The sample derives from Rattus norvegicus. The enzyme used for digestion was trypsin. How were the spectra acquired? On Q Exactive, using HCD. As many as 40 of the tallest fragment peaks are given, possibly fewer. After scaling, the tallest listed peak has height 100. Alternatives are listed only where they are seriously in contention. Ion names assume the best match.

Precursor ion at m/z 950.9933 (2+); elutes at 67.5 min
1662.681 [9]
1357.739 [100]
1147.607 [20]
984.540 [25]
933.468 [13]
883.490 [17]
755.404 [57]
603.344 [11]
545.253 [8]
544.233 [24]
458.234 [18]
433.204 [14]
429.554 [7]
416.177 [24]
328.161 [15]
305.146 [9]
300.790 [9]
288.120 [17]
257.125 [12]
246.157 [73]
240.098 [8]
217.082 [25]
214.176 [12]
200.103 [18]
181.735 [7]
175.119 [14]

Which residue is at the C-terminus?
Arginine, symbol R.

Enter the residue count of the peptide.
The peptide has 17 residues.

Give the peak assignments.
y12 = 1357.739; y2 = 246.157; y7 = 755.404; b2 = 217.082; y9 = 984.540; b5 = 544.233; b4 = 416.177; y10 = 1147.607; internal AQ = 200.103; y4 = 458.234; b3 = 288.120; y8 = 883.490; internal AQQ = 328.161; y1 = 175.119; internal QQ = 257.125

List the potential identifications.
SEAQQPIYTKPLSPDAR
ID confidence: confident, 99%

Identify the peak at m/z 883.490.
The identity of the m/z 883.490 peak is y8: the last 8 residues (KPLSPDAR), charge 1+.